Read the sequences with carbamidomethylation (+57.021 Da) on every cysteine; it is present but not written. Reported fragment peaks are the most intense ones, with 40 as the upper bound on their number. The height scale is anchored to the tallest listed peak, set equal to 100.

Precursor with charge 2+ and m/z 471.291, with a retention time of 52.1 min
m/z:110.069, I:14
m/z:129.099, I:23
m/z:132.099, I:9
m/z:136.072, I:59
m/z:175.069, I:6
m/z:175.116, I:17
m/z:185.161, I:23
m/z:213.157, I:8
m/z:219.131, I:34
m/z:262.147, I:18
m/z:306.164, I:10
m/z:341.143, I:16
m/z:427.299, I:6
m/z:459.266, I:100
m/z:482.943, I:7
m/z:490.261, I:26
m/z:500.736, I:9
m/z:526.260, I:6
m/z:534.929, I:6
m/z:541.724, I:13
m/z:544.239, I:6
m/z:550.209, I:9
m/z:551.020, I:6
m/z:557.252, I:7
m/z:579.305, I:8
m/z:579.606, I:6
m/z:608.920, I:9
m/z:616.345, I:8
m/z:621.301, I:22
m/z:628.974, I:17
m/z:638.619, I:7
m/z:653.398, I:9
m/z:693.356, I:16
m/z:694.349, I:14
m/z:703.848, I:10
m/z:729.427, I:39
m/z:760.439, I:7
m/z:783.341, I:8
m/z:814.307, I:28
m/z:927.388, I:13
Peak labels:
y1 +R: 175.116
y5: 616.345
y6 +L: 729.427
b2 +LV: 213.157
a2: 185.161
ID: LVLQDVVR
Match probability: 0.90
Alternatives: n/a
Elemental formula: C42H76N12O12
Cleavages seen: 3 of 7
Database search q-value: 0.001
Observed mass: 940.567 Da
Stretches of unproven order: L1-V2, Q4-V7

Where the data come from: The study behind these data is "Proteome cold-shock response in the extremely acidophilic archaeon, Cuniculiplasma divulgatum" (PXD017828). The origin of the sample is Cuniculiplasma divulgatum. Recorded for this sample: strain: S5 (JCM 30642T); material: cells; medium: modified DSMZ medium 88. Digest: trypsin.